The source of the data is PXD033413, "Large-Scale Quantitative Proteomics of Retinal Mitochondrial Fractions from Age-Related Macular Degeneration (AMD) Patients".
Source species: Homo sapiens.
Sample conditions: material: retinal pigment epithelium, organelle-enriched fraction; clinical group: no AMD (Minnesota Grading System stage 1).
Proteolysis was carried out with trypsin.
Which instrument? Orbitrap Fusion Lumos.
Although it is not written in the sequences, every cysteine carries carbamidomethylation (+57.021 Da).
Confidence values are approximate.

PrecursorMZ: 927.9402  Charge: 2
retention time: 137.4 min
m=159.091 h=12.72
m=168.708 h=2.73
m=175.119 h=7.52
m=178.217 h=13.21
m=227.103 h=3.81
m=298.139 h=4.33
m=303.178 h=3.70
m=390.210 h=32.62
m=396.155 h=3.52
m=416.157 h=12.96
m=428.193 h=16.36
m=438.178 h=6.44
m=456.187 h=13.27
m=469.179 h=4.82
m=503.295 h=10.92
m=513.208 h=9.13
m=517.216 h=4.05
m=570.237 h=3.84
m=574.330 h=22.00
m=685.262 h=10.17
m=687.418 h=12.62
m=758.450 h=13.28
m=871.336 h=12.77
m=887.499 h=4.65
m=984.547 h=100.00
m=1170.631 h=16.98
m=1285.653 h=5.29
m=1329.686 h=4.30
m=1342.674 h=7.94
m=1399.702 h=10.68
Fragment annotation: 175.119 y1 +R, 303.178 y2 +Q, 390.210 y3 +S, 503.295 y4 +I, 574.330 y5 +A, 687.418 y6 +L, 758.450 y7 +A, 887.499 y8 +E, 984.547 y9 +P, 1170.631 y10 +W, 1285.653 y11 +D, 1342.674 y12 +G, 1399.702 y13 +G, 456.187 b4, 513.208 b5 +G, 570.237 b6 +G, 685.262 b7 +D, 871.336 b8 +W, 438.178 b4-H2O, 428.193 a4, 227.103 int PE, 298.139 int PEA, 416.157 int WGGD, 159.091 immonium W
Ranked matches:
1. (-17.03)-QGTWGGDWPEALAISQR: 99%
PTMs: cyclisation to pyroglutamate on the N-terminus
Chemical formula: C83H119N23O26
Monoisotopic mass: 1853.8697 Da
Precursor mass error: -2.1 ppm
Explained intensity: 92%
Bond coverage: 13 of 16
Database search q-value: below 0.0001
From protein: IgG receptor FcRn large subunit p51 (FCGRT, P55899)
Residues: 147-163